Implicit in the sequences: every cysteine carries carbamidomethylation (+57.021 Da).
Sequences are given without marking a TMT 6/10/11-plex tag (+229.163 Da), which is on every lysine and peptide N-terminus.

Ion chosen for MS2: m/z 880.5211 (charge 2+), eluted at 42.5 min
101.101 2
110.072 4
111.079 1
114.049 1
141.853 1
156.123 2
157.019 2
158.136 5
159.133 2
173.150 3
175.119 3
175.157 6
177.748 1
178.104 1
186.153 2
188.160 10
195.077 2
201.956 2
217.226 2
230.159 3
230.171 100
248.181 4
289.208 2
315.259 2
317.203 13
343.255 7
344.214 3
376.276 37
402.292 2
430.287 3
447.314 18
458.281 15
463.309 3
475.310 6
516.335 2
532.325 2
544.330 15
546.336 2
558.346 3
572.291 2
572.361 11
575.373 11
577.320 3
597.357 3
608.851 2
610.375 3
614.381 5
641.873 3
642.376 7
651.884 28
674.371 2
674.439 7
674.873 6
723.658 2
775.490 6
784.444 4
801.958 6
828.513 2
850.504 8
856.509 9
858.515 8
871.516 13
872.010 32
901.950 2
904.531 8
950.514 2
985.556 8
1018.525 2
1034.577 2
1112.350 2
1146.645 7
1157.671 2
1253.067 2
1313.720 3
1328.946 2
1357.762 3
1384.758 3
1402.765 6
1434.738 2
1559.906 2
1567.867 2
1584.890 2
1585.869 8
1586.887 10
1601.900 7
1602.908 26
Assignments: 230.171 whole tag | 315.259 a1 | 343.255 b1 | 376.276 y1 | 430.287 a2 | 447.314 y2 | 458.281 b2 | 558.346 y3-NH3 | 575.373 y3 | 597.357 b3-NH3 | 614.381 b3 | 651.884 y9++ | 674.439 y4 | 775.490 y5 | 828.513 a5 | 856.509 b5 | 871.516 p-H2O++ | 872.010 p-NH3++ | 904.531 y6 | 985.556 b6 | 1146.645 y8 | 1313.720 b9 | 1384.758 b10
Ranking:
* LDRLEETVQAK, probability 99%
Modified residues: only the fixed ones | Molecular formula: C71[13C]8H136N18[15N]2O24 | Calculated mass: 1759.0245 Da | Precursor mass error: +1.8 ppm | Matched intensity: 56% | Backbone bonds with an ion: 9 of 10 | Taxon: Mus musculus | Precursor neutral mass: 1759.028 Da | Residues the ladder does not order: L4-E5

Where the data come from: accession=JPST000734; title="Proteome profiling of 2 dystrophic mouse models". Origin (species): Mus musculus. Recorded for this sample: strain: C57BL/6 background; material: tibialis anterior muscle; health: mixed: healthy and Duchenne muscular dystrophy models; time: 80 weeks of age; multiplexed genotypes: wild type, mdx, mdx52 (3 mice each); fraction: IEF fraction 58. Enzymatic digestion was performed using trypsin. Data were collected with HCD fragmentation on Q Exactive.